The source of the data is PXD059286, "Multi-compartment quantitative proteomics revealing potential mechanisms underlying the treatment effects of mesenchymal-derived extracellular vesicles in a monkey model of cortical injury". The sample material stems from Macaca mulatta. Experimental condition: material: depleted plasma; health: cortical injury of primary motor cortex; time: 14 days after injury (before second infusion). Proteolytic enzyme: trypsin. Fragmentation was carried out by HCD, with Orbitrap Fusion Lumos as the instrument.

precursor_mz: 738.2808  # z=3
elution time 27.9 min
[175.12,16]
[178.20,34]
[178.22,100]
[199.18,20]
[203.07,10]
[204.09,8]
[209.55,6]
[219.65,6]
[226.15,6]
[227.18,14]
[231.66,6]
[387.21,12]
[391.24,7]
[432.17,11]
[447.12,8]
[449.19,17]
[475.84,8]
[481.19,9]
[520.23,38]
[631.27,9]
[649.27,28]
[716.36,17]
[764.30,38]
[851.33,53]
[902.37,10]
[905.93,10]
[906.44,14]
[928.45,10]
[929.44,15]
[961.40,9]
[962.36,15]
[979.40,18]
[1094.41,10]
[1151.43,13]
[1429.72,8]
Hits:
1) LLC[Carbamidomethyl]NGDNDC[Carbamidomethyl]GDQSDEANC[Carbamidomethyl]R 99%
Modified residues: carbamidomethylation on C3, carbamidomethylation on C9 and carbamidomethylation on C18
Calculated mass: 2211.8215 Da
Precursor mass error: -0.4 ppm
Cleavages seen: 12 of 18
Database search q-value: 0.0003
Stretches of unproven order: N4-D8, N17-C18
Matched peaks:
[175.12,16] <y1+>
[178.20,34] <n/a>
[178.22,100] <n/a>
[199.18,20] <a2+>
[203.07,10] <internal SD>
[204.09,8] <n/a>
[209.55,6] <n/a>
[219.65,6] <n/a>
[226.15,6] <n/a>
[227.18,14] <b2+>
[231.66,6] <n/a>
[387.21,12] <b3+>
[391.24,7] <n/a>
[432.17,11] <y3-NH3+>
[447.12,8] <n/a>
[449.19,17] <y3+>
[475.84,8] <n/a>
[481.19,9] <y8-H2O++>
[520.23,38] <y4+>
[631.27,9] <y5-H2O+>
[649.27,28] <y5+>
[716.36,17] <n/a>
[764.30,38] <y6+>
[851.33,53] <y7+>
[902.37,10] <b8+>
[905.93,10] <n/a>
[906.44,14] <n/a>
[928.45,10] <n/a>
[929.44,15] <n/a>
[961.40,9] <y8-H2O+>
[962.36,15] <y8-NH3+>
[979.40,18] <y8+>
[1094.41,10] <y9+>
[1151.43,13] <y10+>
[1429.72,8] <n/a>